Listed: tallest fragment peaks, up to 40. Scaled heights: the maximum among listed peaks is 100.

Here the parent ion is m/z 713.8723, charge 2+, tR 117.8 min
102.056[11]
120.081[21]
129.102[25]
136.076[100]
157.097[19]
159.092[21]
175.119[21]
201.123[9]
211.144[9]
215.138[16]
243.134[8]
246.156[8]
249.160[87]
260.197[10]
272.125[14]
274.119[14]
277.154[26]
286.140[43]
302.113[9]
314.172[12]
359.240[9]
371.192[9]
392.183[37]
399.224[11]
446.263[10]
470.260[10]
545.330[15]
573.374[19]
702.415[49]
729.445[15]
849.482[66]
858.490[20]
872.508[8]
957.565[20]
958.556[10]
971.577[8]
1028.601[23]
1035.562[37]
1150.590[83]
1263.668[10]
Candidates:
#1 YLDWFETILAR (confident, 99%)
Modifications: none
Elemental formula: C69H99N15O18
Theoretical neutral mass: 1425.7293 Da
Error: +0.6 ppm
Protein: Glutathione S-transferase (F7D13_13665, A0ABX6EM43)
Position in protein: 144-154
Order not fixed by the main ion series: T7-I8
Peak identities:
102.056[11] = Imm-E
120.081[21] = Imm-F
129.102[25] = ?
136.076[100] = Imm-Y
157.097[19] = ?
159.092[21] = Imm-W
175.119[21] = y1
201.123[9] = ?
211.144[9] = ?
215.138[16] = internal TI
243.134[8] = ?
246.156[8] = y2
249.160[87] = a2
260.197[10] = ?
272.125[14] = ?
274.119[14] = internal DW-28
277.154[26] = b2
286.140[43] = ?
302.113[9] = internal DW
314.172[12] = ?
359.240[9] = y3
371.192[9] = ?
392.183[37] = b3
399.224[11] = ?
446.263[10] = ?
470.260[10] = ?
545.330[15] = ?
573.374[19] = y5
702.415[49] = y6
729.445[15] = ?
849.482[66] = y7
858.490[20] = ?
872.508[8] = ?
957.565[20] = ?
958.556[10] = ?
971.577[8] = ?
1028.601[23] = ?
1035.562[37] = y8
1150.590[83] = y9
1263.668[10] = y10

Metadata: The specimen is from Methylocystis hydrogenophila. The enzyme used for digestion was trypsin. Instrument | Q Exactive.